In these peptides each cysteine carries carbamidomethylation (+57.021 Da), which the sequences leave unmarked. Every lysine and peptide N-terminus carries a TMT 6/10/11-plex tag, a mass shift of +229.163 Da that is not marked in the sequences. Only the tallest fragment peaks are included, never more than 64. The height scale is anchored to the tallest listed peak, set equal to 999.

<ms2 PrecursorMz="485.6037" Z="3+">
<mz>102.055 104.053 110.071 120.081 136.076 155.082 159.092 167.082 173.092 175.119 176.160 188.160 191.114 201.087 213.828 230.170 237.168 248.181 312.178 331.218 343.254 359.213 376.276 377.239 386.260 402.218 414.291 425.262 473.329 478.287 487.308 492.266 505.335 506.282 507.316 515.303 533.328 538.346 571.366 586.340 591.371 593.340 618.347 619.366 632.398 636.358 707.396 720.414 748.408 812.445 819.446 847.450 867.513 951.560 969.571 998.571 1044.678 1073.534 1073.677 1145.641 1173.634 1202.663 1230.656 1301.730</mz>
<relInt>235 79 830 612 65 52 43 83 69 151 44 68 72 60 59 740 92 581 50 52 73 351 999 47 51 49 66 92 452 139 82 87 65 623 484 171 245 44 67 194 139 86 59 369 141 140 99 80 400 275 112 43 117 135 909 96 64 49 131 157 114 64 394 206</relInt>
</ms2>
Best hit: EFIEAEMK (confident)
Modifications: only the fixed ones; Formula: C60[13C]8H109N11[15N]2O19S; Share of listed intensity explained: 45%; Backbone bonds with an ion: 7 of 7; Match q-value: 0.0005; Protein match: NAD(P) transhydrogenase, mitochondrial (NNT, Q13423); Taxon: Homo sapiens; Measured neutral mass: 1453.789 Da; Residues whose order the peaks leave open: none
Fragment annotation:
376.276: y(1)
230.170: intact tag
506.282: b(2)
120.081: imm. F
507.316: y(2)
748.408: b(4)
619.366: b(3)
359.213: b(1)
102.055: imm. E
636.358: y(3)
478.287: a(2)
591.371: a(3)
819.446: b(5)
707.396: y(4)
720.414: a(4)
104.053: imm. M
618.347: y(3)-H2O
331.218: a(1)

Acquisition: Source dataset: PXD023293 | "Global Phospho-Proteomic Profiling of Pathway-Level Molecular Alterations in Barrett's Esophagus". The biological source of the sample is Homo sapiens. The sample: material: esophageal biopsy; multiplexed: Barrett's esophagus, paired adjacent normal and non-Barrett's control biopsies. Proteolysis was carried out with trypsin. Instrument of acquisition: Q Exactive HF-X. Note that fragments of known charge are reported as if singly charged.